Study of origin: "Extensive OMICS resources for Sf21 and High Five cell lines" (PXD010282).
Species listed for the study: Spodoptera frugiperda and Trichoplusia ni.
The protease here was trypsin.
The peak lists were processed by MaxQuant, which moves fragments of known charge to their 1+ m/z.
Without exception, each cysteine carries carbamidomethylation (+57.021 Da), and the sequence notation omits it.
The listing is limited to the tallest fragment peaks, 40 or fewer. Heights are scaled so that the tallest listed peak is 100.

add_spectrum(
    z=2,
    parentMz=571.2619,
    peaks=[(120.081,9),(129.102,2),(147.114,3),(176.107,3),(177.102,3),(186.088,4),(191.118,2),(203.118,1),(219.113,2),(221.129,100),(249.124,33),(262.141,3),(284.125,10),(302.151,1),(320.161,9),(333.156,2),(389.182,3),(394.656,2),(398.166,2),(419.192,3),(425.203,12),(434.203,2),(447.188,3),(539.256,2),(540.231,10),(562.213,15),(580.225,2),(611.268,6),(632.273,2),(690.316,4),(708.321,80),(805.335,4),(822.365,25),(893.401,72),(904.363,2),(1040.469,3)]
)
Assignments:
m/z 120.081: imm(F)
m/z 129.102: y1-H2O
m/z 147.114: y1
m/z 186.088: int(AN)
m/z 191.118: int(FA-CO)
m/z 219.113: int(FA)
m/z 221.129: a2
m/z 249.124: b2
m/z 262.141: y2
m/z 284.125: int(PAD)
m/z 302.151: b3-H2O
m/z 320.161: b3
m/z 333.156: int(FAN)
m/z 398.166: int(NPAD)
m/z 425.203: y3
m/z 434.203: b4
m/z 447.188: int(PADY)
m/z 540.231: y4
m/z 562.213: int(PADYD)
m/z 611.268: y5
m/z 690.316: y6-H2O
m/z 708.321: y6
m/z 805.335: y7-NH3
m/z 822.365: y7
m/z 893.401: y8
m/z 1040.469: y9
Peptide matches:
  TFANPADYDK (very strong)
Modifications: none
Formula: C51H72N12O18
Monoisotopic mass: 1140.5088 Da
Precursor error: +0.4 ppm
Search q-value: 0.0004
From protein: Aconitate hydratase, mitochondrial (LOC113494725, A0A7E5VL02)
Residues: 714-723
Neutral mass: 1140.509 Da
Specificity: one end was not made by the enzyme